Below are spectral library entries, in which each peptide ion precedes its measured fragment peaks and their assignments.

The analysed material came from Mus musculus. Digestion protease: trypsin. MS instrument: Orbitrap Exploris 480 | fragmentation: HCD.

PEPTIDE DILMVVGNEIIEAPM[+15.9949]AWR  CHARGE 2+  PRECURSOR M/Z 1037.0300
154.596 Th, 162
175.119 Th, 272 "y1"
203.122 Th, 453
229.119 Th, 245 "b2"
263.103 Th, 162
342.204 Th, 515 "b3"
473.241 Th, 246 "b4"
531.169 Th, 227
572.300 Th, 222 "b5"
640.211 Th, 166
676.331 Th, 346 "y5"
744.406 Th, 999
747.361 Th, 373 "y6"
782.693 Th, 163
796.431 Th, 170
989.508 Th, 206
990.498 Th, 169
1092.682 Th, 297
1102.567 Th, 276 "y9"
1138.080 Th, 198
1266.665 Th, 250
1338.690 Th, 560 "y12-CH4SO"
1339.675 Th, 338
1402.683 Th, 322 "y12"
1437.770 Th, 301
1601.749 Th, 242
Match probability: 0.99

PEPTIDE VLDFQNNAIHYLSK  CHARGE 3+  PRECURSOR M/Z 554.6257
175.119 Th, 78
185.165 Th, 999 "a2"
201.124 Th, 95 "internal-LS"
213.159 Th, 166 "b2"
216.136 Th, 96 "y2-H2O"
229.119 Th, 120 "internal-LD"
234.145 Th, 231 "y2"
235.080 Th, 109
235.106 Th, 462 "internal-DF-CO"
263.102 Th, 135 "internal-DF"
276.134 Th, 83 "internal-FQ"
301.129 Th, 86 "internal-HY"
328.185 Th, 132 "b3"
347.230 Th, 170 "y3"
391.159 Th, 97 "internal-DFQ"
414.207 Th, 78
468.459 Th, 66
510.292 Th, 210 "y4"
546.804 Th, 78
585.307 Th, 113 "b5-H2O"
585.802 Th, 248 "y10-NH3^2"
594.301 Th, 85 "y10^2"
647.349 Th, 402 "y5"
661.299 Th, 79
668.333 Th, 119
686.330 Th, 80
702.353 Th, 154
713.357 Th, 85
725.356 Th, 255 "y12^2"
749.469 Th, 122
760.445 Th, 145 "y6"
781.887 Th, 95 "y13^2"
831.465 Th, 126 "y7"
940.442 Th, 79
945.506 Th, 86 "y8"
946.529 Th, 96
1042.535 Th, 107 "y9-NH3"
1059.564 Th, 271 "y9"
1153.577 Th, 83
1188.609 Th, 92
Match probability: 0.99

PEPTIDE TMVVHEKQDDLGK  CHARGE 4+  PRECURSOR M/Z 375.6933
157.097 Th, 234
171.150 Th, 160
173.129 Th, 999
185.417 Th, 82
201.125 Th, 267
202.242 Th, 84
203.122 Th, 304
204.134 Th, 208 "y2"
205.099 Th, 108 "a2"
210.232 Th, 105
217.365 Th, 94
245.288 Th, 85
248.160 Th, 121
317.219 Th, 129 "y3"
357.182 Th, 122 "y9^3"
359.067 Th, 89
415.416 Th, 89
440.244 Th, 88
452.216 Th, 184
487.290 Th, 317
535.265 Th, 307 "y9^2"
535.770 Th, 320 "y9^2 isotope"
547.275 Th, 97 "y5"
551.287 Th, 904
565.302 Th, 166
584.801 Th, 148 "y10^2"
852.388 Th, 92
932.467 Th, 90 "y8"
1046.221 Th, 85
Match probability: 0.99